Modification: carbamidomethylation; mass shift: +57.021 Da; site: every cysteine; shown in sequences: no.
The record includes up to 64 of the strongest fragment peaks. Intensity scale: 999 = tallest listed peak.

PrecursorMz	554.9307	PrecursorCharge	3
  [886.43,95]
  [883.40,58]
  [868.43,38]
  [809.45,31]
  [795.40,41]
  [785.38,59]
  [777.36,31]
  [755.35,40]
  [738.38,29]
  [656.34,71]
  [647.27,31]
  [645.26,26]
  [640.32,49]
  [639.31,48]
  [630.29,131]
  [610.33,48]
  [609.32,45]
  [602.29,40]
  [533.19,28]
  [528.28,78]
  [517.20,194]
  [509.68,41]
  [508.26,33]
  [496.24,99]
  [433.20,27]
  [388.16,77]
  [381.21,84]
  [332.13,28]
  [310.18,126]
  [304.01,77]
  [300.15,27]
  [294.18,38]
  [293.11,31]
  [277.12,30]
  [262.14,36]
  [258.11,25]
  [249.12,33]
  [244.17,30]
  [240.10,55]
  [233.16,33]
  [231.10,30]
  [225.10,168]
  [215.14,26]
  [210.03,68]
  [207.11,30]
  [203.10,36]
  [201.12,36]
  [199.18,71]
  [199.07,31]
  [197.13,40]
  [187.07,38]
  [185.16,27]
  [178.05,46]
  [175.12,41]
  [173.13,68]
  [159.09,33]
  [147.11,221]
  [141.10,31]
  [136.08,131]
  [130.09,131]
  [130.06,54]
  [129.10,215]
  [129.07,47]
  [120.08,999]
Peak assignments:
* 120.08 = immonium F
* 129.10 = y1-H2O
* 130.09 = y1-NH3
* 136.08 = immonium Y
* 147.11 = y1
* 203.10 = int(TE-CO)
* 225.10 = b2
* 231.10 = int(TE)
* 240.10 = int(EQ-H2O)
* 249.12 = int(FT)
* 258.11 = int(EQ)
* 293.11 = int(YE)
* 294.18 = y2
* 381.21 = y3
* 388.16 = b3
* 517.20 = b4
* 528.28 = y4
* 602.29 = a5
* 630.29 = b5
* 639.31 = y5-NH3
* 656.34 = y5
* 777.36 = b6
* 785.38 = y6
* 868.43 = y7-H2O
* 886.43 = y7
Best candidate: SHYEIFTEQFSFK - confident, 99%
Modifications: none; Monoisotopic mass: 1661.7726 Da; Precursor mass error: -1.4 ppm; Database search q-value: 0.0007; Protein: Ketimine reductase mu-crystallin (CRYM, Q14894); Location: 150-162; Taxon: Homo sapiens; Cleavage: one end was not made by the enzyme; Stretches of unproven order: S1-H2

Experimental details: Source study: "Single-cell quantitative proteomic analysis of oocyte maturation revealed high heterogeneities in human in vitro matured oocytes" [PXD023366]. Sample source (organism): Homo sapiens. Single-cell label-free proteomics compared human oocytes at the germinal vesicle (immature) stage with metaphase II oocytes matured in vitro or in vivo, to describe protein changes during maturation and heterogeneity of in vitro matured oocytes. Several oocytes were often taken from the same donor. Single oocytes lysed in RapiGest, reduced with DTT, alkylated with iodoacetamide, digested with trypsin, desalted on StageTips; label-free LC-MS/MS on a Q Exactive HF. Sample details: material: oocyte (single cell); time: metaphase II; treatment: in vivo maturation. Digestion was done with trypsin. Measured on Q Exactive HF (HCD).